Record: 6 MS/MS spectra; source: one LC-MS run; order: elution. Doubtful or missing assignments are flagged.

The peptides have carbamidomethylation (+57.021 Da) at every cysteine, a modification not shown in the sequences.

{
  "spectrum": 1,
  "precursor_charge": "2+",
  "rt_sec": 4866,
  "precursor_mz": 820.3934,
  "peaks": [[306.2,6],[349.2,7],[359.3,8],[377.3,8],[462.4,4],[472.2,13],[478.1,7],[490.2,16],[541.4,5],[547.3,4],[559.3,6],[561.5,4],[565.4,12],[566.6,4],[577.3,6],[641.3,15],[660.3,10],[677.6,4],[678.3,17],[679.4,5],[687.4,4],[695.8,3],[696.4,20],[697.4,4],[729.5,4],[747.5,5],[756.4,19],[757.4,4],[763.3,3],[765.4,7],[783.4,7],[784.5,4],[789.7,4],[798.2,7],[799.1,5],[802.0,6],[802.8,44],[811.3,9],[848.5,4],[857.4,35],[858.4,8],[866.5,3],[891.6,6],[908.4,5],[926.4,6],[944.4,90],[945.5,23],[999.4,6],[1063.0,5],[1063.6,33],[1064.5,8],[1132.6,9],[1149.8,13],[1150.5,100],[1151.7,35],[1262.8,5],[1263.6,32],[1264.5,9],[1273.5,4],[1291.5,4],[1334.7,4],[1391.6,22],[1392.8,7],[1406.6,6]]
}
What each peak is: y9 (1063.6) | y10 (1150.5) | y11 (1263.6) | y12 (1334.7) | y13 (1391.6) | y13(2+) (696.4) | b3 (306.2) | b4 (377.3) | b5 (490.2) | b6 (577.3) | y10-H2O (1132.6) | b4-H2O (359.3) | b5-H2O (472.2) | b6-H2O (559.3) | a4 (349.2) | a5 (462.4) | p-H2O(2+) (811.3) | y9 iso1 (1064.5) | y10 iso1 (1151.7) | y11 iso1 (1264.5)
Hits:
1. TFGAISLSTDYEDSK(+6) (prob. 0.80)

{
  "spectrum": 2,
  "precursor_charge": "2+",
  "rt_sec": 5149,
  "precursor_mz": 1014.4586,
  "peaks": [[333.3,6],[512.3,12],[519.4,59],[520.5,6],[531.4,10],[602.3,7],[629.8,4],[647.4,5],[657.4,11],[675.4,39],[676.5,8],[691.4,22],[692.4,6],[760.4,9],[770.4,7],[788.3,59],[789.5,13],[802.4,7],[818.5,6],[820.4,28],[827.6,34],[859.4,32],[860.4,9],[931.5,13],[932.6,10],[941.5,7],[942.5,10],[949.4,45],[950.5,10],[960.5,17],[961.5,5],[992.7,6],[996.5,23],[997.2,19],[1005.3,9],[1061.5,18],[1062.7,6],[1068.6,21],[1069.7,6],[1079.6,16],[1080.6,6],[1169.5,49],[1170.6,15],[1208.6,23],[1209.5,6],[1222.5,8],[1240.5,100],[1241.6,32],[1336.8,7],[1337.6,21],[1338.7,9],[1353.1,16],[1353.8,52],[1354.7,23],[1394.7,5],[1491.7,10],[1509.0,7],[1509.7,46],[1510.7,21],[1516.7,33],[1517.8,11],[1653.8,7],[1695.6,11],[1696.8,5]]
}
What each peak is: y9 (1068.6) | y10 (1169.5) | y11 (1240.5) | y12 (1353.8) | y13 (1516.7) | y14 (1653.8) | y14(2+) (827.6) | y17(2+) (949.4) | b5 (512.3) | b6 (675.4) | b7 (788.3) | b8 (859.4) | b9 (960.5) | y11-H2O (1222.5) | y12-NH3 (1336.8) | y14-H2O(2+) (818.5) | b6-H2O (657.4) | b7-H2O (770.4) | b9-H2O (942.5) | a6 (647.4) | a7 (760.4) | p-H2O(2+) (1005.3) | b6 iso1 (676.5) | b7 iso1 (789.5) | b8 iso1 (860.4) | b9 iso1 (961.5) | y9 iso1 (1069.7) | y10 iso1 (1170.6) | y11 iso1 (1241.6) | y12 iso1 (1354.7) | y13 iso1 (1517.8)
Hits:
1. MGADHYIATLEEGDWGEK(+6) (prob. 0.90)

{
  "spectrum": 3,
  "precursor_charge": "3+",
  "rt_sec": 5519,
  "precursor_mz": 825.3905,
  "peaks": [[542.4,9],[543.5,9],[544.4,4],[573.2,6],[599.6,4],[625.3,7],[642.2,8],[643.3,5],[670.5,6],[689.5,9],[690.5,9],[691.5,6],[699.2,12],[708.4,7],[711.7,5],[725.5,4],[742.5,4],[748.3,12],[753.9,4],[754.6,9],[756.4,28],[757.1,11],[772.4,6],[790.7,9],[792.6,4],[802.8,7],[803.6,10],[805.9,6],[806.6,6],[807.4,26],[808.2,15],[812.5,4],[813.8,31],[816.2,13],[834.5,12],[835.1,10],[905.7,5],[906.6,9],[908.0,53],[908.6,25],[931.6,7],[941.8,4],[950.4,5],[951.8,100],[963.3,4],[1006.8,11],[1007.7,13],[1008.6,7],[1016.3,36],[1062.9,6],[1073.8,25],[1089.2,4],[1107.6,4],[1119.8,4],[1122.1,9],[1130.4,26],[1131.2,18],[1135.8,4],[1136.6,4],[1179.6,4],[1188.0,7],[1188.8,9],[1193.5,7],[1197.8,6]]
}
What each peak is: y10 (1197.8) | y12(2+) (699.2) | y13(2+) (756.4) | y15(2+) (834.5) | y16(2+) (908.0) | y17(2+) (951.8) | y18(2+) (1016.3) | y19(2+) (1073.8) | b5 (573.2) | b7 (807.4) | b9 (963.3) | y12-H2O(2+) (690.5) | y20(2+) or b11-H2O (1130.4)
Hits:
1. VDNDESFGVNAEFLNFHEAVSK(+6) (prob. 0.99)

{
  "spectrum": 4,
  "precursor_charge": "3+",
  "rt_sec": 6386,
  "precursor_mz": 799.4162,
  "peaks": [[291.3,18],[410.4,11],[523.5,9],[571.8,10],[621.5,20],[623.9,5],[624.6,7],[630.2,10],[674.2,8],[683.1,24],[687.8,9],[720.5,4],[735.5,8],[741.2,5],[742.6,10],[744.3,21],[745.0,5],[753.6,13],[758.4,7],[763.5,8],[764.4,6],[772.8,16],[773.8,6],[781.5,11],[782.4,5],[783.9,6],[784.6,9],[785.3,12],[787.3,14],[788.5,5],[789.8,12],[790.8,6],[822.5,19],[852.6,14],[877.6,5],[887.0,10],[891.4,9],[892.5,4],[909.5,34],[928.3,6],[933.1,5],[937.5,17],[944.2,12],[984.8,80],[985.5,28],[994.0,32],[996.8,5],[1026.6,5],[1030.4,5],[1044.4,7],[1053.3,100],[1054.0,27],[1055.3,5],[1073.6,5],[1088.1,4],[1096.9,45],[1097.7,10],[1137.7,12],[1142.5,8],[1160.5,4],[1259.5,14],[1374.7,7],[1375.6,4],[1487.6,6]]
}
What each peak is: y4 (410.4) | y5 (523.5) | y6 (624.6) | y7 (753.6) | y8 (852.6) | y9 (909.5) | y11 (1137.7) | b8 (758.4) | b11 (1073.6) | b12 (1160.5) | b13 (1259.5) | b13(2+) (630.2) | b14 (1374.7) | b14(2+) (687.8) | b15 (1487.6) | b15(2+) (744.3) | b16(2+) (772.8) | b17(2+) (822.5) | b18(2+) (887.0) | b19(2+) (937.5) | b20(2+) (994.0) | b12-H2O(2+) (571.8) | b13-H2O(2+) (621.5) | b20-H2O(2+) (984.8) | y7-H2O or b15-H2O(2+) (735.5) | b14 iso1 (1375.6)
Hits:
1. TPVGACATSVESVDIGVETILSGK(+6) (prob. 0.99)

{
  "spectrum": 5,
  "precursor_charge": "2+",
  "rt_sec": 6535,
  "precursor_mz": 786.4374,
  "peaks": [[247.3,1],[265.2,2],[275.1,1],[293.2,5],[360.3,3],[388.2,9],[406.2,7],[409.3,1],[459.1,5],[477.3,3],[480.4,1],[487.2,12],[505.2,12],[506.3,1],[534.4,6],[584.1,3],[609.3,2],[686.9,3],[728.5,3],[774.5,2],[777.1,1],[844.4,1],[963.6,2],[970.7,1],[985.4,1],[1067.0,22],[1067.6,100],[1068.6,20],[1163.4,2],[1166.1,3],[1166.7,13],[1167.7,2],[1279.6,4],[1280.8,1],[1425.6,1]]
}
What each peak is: y6 (728.5) | y9 (1067.6) | y9(2+) (534.4) | y10 (1166.7) | y11 (1279.6) | b2 (293.2) | b3 (406.2) | b4 (505.2) | b7 (844.4) | b2-H2O (275.1) | b3-H2O (388.2) | b4-H2O (487.2) | a2 (265.2) | a4 (477.3) | b4 iso1 (506.3) | y10 iso1 (1167.7) | y11 iso1 (1280.8)
Hits:
1. EYIVPEILEAYVK(+6) (prob. 0.90)

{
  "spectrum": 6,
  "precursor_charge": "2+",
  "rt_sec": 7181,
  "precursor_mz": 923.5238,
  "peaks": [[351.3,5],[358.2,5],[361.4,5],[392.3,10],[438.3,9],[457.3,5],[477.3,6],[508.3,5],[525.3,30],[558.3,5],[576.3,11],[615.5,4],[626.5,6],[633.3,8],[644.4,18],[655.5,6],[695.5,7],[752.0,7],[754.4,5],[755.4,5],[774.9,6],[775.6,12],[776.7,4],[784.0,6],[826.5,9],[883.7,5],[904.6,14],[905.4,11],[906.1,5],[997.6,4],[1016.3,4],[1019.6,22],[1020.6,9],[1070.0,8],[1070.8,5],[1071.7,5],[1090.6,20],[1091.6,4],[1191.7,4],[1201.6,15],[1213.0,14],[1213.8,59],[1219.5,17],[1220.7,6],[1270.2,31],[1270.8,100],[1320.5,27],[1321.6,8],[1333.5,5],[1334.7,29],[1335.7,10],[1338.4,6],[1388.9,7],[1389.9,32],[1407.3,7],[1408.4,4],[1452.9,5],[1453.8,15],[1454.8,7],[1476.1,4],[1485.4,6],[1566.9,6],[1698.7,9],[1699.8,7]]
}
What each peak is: no assignments
Hits: unknown

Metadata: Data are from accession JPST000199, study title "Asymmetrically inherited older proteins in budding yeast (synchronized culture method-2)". Organism of origin: Saccharomyces cerevisiae. The study seeks yeast proteins whose older copies are preferentially retained by mother cells at division, which may contribute to replicative aging. Virgin G1 cells were grown through one synchronized cycle while newly synthesized proteins were labelled with stable-isotope amino acids; mother and daughter cells were then separated and their proteomes analysed in three datasets, each fractionated. Experimental condition: run type: fraction series; material: mother cells; time: one synchronized cell cycle from virgin G1 cells; fraction: 3. Protein cleavage by trypsin. Data were collected on LTQ Orbitrap. Fragments were measured at unit resolution, so match them within 0.5 m/z.